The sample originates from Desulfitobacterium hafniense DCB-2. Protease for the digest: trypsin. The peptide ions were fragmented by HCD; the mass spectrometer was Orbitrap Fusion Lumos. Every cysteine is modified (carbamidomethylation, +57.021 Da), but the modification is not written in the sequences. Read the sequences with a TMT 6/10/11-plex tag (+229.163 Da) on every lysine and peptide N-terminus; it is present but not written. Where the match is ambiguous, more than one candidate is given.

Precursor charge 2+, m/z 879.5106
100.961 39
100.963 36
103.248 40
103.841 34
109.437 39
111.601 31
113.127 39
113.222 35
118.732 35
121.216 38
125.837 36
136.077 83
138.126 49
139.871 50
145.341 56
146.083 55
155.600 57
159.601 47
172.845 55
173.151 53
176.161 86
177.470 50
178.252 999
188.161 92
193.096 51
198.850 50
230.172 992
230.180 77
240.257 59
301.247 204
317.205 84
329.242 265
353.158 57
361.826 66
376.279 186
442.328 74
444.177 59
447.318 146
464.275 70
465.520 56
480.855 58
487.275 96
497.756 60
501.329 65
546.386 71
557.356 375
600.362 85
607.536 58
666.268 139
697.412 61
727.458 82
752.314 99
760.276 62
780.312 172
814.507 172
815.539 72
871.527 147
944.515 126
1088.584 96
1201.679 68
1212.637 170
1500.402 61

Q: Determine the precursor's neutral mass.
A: (m/z − 1.00728) × 2 = 1757.007 Da.

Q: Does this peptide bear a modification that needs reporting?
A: No, none.

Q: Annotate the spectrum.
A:
y1 +K: 376.279
y2 +A: 447.318
y3 +V: 546.386
y6 +PGN: 814.507
y7 +G: 871.527
y9 +GC: 1088.584
y10 +L: 1201.679
b1 +V: 329.242
b2 +L: 442.328
b3 +D: 557.356
b5 +LG: 727.458
b7 +CG: 944.515
b10 +PGN: 1212.637
a1: 301.247
cleaved tag: 230.172

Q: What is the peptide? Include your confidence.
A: VLDLGCGPGNVAK
Confidence in the match: very strong
Other candidates: none in contention

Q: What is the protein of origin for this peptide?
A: Methyltransferase type 11 (Dhaf_0981, B8FYF4), residues 45 to 57.

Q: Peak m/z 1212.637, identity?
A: Ion b10 is the peak at m/z 1212.637: the first 10 residues (VLDLGCGPGN), charge 1+.

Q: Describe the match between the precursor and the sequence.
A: Calculation gives m/z 879.5028, hence an error of +8.8 ppm.

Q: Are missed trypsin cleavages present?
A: No.